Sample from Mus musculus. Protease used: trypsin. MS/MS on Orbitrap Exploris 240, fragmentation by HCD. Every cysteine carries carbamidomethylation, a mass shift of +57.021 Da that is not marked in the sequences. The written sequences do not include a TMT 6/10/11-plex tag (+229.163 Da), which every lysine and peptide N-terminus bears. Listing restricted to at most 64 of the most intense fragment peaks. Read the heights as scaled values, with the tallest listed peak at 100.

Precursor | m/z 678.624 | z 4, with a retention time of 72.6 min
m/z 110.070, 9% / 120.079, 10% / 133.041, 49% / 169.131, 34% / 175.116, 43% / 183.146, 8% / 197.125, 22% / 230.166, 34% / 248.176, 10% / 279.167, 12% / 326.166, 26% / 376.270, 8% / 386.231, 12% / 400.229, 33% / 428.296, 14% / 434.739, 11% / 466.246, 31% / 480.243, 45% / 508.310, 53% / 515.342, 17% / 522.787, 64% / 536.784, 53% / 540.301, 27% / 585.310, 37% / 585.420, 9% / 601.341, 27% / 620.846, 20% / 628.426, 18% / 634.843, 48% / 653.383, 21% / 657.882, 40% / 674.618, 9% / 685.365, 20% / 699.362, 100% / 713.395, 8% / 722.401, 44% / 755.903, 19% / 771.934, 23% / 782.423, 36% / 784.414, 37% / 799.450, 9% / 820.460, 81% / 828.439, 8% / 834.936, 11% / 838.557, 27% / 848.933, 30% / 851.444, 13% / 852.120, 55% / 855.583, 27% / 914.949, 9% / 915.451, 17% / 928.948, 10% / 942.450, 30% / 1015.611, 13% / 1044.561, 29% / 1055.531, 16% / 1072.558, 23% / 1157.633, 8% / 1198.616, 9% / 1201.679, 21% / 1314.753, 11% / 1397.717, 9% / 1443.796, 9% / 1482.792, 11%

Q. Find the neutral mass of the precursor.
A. M = (m/z − 1.00728) × 4 = 2710.467 Da.

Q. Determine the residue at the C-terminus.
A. R, arginine.

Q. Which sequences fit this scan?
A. GNRLECLPVELGECPLLKR 99%

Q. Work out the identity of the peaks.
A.
* 133.041 = imm(C(cam))
* 169.131 = internal PV-CO
* 175.116 = y1+
* 197.125 = internal PV
* 230.166 = tag ion
* 279.167 = b3++
* 326.166 = internal PVE
* 400.229 = b5++
* 428.296 = y5++
* 480.243 = b6++
* 508.310 = y6++
* 515.342 = y2-NH3+
* 536.784 = b7++
* 540.301 = b3-NH3+
* 585.310 = b8++
* 601.341 = y8++
* 628.426 = y3-NH3+
* 634.843 = b9++
* 653.383 = b4-NH3+
* 657.882 = y9++
* 699.362 = b10++
* 713.395 = y10-H2O++
* 722.401 = y10++
* 755.903 = b11++
* 771.934 = y11++
* 782.423 = b5-NH3+
* 784.414 = b12++
* 799.450 = b5+
* 820.460 = y12++
* 838.557 = y5-NH3+
* 848.933 = b13++
* 855.583 = y5+
* 928.948 = b14++
* 942.450 = b6-NH3+
* 1015.611 = y6+
* 1044.561 = a7+
* 1055.531 = b7-NH3+
* 1072.558 = b7+
* 1201.679 = y8+
* 1314.753 = y9+
* 1397.717 = b10+
* 1443.796 = y10+

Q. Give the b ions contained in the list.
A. b3, b5, b6, b7, b8, b9, b10, b11, b12, b13 and b14.

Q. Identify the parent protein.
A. Volume-regulated anion channel subunit LRRC8A (Lrrc8a, Q80WG5), residues 763 to 781.